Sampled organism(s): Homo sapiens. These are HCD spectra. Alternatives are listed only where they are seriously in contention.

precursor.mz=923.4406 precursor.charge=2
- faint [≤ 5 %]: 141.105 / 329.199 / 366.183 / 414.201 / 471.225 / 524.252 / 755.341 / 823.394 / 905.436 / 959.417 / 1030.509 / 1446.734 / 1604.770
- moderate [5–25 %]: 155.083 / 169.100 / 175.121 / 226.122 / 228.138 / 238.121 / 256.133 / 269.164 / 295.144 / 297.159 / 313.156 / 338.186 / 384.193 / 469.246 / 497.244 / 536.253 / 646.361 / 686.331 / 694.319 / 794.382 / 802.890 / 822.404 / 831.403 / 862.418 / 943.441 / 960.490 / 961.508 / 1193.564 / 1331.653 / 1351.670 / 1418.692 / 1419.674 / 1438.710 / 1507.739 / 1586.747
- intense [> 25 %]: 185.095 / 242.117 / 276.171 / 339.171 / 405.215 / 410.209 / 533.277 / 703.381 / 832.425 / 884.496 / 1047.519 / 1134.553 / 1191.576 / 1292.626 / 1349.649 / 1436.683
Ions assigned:
1349.649	y13
242.117	b3
703.381	y6
339.171	b4
1191.576	y11
1436.683	y14
410.209	b5
533.277	y4
1292.626	y12
832.425	y7
276.171	y2
1134.553	y10
1047.519	y9
405.215	y3
185.095	b2
226.122	int. AGP
256.133	int. PAS
297.159	int. AGPA
960.490	y8
497.244	b6
313.156	int. GPAS
536.253	b7-H2O
175.121	y1
794.382	y16-NH3^2
169.100	int. PA
238.121	int. PAS-H2O
802.890	y16^2
831.403	y17^2
155.083	int. GP
646.361	y5
469.246	a6
822.404	y17-H2O^2
694.319	b9-H2O
141.105	int. PA-CO
1604.770	y16
471.225	int. PASGTG
Possible identities: {"(+42.01)-AAGPASGTGSSQEGLQETR": "firm"}
Chemical formula: C73H120N24O32
Bonds covered: 17 of 18
From protein: Ubiquitin carboxyl-terminal hydrolase MINDY-2 (MINDY2, Q8NBR6)
Residues: 16-34
Neutral mass: 1844.867 Da
Residues the ladder does not order: A1-A2